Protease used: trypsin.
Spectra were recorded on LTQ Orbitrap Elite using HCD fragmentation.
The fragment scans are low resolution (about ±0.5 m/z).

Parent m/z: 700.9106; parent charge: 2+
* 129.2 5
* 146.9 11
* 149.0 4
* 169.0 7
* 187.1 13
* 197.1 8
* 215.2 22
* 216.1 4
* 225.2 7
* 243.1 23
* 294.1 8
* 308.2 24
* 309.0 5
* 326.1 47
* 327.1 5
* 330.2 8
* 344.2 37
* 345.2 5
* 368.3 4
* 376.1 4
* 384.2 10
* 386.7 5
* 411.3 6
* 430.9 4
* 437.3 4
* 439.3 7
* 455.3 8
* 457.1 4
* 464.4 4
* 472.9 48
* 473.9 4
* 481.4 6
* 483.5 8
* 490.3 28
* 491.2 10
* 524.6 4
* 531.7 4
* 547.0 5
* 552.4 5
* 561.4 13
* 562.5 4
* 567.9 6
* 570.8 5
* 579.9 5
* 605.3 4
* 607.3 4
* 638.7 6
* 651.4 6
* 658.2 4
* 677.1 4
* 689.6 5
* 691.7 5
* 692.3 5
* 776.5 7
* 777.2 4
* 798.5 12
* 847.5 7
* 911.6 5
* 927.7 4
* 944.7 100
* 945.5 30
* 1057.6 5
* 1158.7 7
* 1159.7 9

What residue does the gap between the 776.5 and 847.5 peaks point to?
Measured gap 71.0 versus residue mass 71.0: a match to alanine (A).

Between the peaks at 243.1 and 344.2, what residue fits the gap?
The spacing of 101.1 matches threonine (T), whose residue mass is 101.0.

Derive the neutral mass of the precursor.
Multiplying (m/z − 1.00728) by 2 gives a neutral mass of 1399.807 Da.

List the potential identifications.
EITIPASKAPVFK - 99%

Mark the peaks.
146.9 -> y1 | 215.2 -> a2 | 225.2 -> b2-H2O | 243.1 -> b2 | 294.1 -> y2 | 326.1 -> b3-H2O | 344.2 -> b3 | 439.3 -> b4-H2O | 472.9 -> y9 2+ | 490.3 -> y4 | 491.2 -> y4 M+1 | 561.4 -> y5 | 562.5 -> y5 M+1 | 579.9 -> y11 2+ | 607.3 -> b6-H2O | 689.6 -> y6 | 776.5 -> y7 | 847.5 -> y8 | 911.6 -> b9 | 944.7 -> y9 | 945.5 -> y9 M+1 | 1057.6 -> y10 | 1158.7 -> y11

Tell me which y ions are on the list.
y1, y2, y4, y5, y6, y7, y8, y9, y10 and y11.

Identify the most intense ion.
m/z 944.7 is labelled y9, which refers to the last 9 residues (PASKAPVFK), charge 1+.

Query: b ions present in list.
b2, b3 and b9.